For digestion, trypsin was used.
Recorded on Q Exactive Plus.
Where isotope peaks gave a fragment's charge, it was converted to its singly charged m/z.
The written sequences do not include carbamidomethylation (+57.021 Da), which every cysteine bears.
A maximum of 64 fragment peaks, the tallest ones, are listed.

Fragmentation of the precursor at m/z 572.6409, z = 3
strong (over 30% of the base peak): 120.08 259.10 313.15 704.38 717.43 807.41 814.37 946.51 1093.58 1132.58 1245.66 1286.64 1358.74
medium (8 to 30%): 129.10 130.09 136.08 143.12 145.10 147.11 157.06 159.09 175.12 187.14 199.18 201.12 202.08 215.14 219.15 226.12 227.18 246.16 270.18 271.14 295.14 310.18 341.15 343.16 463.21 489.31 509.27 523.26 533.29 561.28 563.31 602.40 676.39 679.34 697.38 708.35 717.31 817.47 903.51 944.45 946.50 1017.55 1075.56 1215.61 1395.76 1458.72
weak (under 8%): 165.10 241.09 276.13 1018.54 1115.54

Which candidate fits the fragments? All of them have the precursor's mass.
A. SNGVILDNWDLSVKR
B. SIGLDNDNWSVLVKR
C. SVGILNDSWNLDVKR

Best fit: A
Matched ions (b and y): 12 for A, 2 for B and 4 for C.

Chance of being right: 99%
Fragment assignments:
159.09  imm W
175.12  y1
202.08  b2
241.09  b3-H2O
259.10  b3
270.18  int. GVI
341.15  b4-NH3
343.16  int. LDN
489.31  y4
509.27  y8 2+
602.40  y5
717.43  y6
903.51  y7
1017.55  y8
1115.54  y9-NH3
1132.58  y9
1245.66  y10
1358.74  y11